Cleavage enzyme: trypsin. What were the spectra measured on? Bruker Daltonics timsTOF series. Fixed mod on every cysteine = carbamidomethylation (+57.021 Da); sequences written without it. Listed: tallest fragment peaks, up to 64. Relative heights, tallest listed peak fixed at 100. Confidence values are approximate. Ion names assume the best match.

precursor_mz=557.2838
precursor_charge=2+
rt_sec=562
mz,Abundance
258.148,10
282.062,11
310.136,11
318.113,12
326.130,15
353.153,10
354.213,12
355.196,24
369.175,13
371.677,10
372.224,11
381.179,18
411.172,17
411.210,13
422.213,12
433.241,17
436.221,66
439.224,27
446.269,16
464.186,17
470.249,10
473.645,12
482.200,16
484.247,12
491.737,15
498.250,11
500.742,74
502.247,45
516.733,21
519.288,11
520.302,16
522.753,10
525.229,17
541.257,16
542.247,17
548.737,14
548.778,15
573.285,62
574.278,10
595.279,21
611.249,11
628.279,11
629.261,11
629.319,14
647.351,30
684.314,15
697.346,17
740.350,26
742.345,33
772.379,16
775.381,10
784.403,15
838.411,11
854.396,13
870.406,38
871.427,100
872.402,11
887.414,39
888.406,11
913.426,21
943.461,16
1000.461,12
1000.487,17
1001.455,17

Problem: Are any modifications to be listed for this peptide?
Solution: No.

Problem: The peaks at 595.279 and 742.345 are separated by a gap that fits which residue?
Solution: The peaks are 147.066 apart, matching phenylalanine (F) with residue mass 147.068.

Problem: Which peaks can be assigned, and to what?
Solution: 353.153 int. SHQ, 354.213 y3-H2O, 355.196 y3-NH3, 371.677 b6++, 372.224 y3, 436.221 y7++, 482.200 int. ESHQ, 491.737 y8-H2O++, 500.742 y8++, 519.288 y4, 548.778 p-NH3++, 595.279 b5, 647.351 y5, 742.345 b6, 784.403 y6, 870.406 b7, 871.427 y7, 1000.487 y8

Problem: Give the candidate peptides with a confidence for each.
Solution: IESHQFQPK
Match probability: 99%

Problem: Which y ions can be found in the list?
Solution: y3, y4, y5, y6, y7 and y8.

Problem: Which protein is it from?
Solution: F-actin-capping protein subunit alpha-1 (CAPZA1, P52907), residues 158 to 166.